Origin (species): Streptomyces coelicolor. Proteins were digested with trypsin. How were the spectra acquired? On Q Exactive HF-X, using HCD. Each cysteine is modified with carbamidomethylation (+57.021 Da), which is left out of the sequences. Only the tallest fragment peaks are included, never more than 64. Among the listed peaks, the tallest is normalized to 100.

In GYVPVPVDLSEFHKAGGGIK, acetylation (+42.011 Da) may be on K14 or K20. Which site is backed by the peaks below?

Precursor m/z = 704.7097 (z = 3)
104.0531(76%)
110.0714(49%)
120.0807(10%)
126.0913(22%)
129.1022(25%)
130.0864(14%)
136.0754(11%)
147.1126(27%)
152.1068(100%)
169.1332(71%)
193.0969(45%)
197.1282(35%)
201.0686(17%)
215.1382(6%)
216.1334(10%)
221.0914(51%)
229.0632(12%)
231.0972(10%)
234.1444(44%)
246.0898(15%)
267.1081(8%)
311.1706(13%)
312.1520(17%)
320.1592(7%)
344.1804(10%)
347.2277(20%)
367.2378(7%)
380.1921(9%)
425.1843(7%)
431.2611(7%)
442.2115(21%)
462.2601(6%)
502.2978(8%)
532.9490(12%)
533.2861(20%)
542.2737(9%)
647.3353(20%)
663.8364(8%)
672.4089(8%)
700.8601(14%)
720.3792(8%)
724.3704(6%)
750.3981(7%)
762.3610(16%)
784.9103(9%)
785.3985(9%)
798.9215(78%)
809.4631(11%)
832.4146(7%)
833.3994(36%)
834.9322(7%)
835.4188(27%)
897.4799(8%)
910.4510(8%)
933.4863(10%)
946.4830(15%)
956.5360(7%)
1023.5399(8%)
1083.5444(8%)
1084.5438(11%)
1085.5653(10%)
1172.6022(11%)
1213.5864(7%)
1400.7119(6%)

The modification is on K14: GYVPVPVDLSEFHK(ac)AGGGIK. Localization to K14 is in line with y1 at 147.1126, y5(2+) at 216.1334 and y6 at 502.2978; localization to K20 is not.

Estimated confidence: 99%
Identified fragments:
m/z 110.0714: imm H
m/z 120.0807: imm F
m/z 126.0913: imm K(ac)-NH3
m/z 129.1022: y1-H2O
m/z 130.0864: y1-NH3
m/z 136.0754: imm Y
m/z 147.1126: y1
m/z 193.0969: a2
m/z 216.1334: y5(2+)
m/z 221.0914: b2
m/z 320.1592: b3
m/z 431.2611: y5
m/z 502.2978: y6
m/z 672.4089: y7
m/z 700.8601: y13(2+)
m/z 750.3981: y14(2+)
m/z 798.9215: y15(2+)
m/z 809.4631: y8
m/z 956.5360: y9
m/z 1085.5653: y10
m/z 1172.6022: y11
m/z 1400.7119: y13